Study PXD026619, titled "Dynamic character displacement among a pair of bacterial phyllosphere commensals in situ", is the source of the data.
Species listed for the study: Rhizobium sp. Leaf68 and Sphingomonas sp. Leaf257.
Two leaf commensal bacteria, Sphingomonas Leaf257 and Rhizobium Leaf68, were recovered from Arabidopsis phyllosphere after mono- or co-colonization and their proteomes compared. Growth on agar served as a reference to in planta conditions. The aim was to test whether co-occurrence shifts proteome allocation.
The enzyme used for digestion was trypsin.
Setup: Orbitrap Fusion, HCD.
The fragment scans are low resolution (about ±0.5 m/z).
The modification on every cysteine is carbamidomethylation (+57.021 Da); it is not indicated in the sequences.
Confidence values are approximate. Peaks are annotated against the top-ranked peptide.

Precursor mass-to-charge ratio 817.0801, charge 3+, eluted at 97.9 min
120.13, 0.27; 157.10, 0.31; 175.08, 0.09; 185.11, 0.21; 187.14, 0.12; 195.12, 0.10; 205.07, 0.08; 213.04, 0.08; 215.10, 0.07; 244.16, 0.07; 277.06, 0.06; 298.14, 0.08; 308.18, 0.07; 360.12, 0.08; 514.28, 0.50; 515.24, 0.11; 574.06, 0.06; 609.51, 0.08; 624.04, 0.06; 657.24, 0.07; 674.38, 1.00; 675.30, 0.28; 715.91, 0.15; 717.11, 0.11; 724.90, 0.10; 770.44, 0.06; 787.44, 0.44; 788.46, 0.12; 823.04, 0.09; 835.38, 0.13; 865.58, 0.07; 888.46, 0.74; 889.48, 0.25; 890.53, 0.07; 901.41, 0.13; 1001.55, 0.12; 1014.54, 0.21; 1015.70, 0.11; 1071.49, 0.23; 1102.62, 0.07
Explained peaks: y1 +R (175.08), y4 +PIE (514.28), y6 +LC (787.44), y7 +T (888.46), y8 +L (1001.55), y9 +T (1102.62), b2 +AI (185.11), b9 (901.41), b10 +L (1014.54), b11 +G (1071.49), b14 2+ +FET (724.90), y5-NH3 (657.24), b14-H2O 2+ (715.91), b16-H2O 2+ (823.04), a2 or y1-H2O (157.10), y5 or b13 2+ (674.38), immonium F (120.13), y4 M+1 (515.24), y6 M+1 (788.46), y7 M+1 (889.48), b10 M+1 (1015.70)
Leading candidate: AIAGADRDMLGFETLTLCPIER
Reliability: high, 99%
Other contenders: -
Elemental formula: C105H173N29O34S2
Calculated monoisotopic mass: 2448.2141 Da
Intensity explained: 75%
Bond coverage: 10 of 21
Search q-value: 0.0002
From protein: X-Pro aminopeptidase (NS319_06560, A0A147I144)
Residues: 529-550
Measured neutral mass: 2448.218 Da
Order not shown by the fragments: A1-I2, A3-M9, F12-E13, L17-C18, P19-E21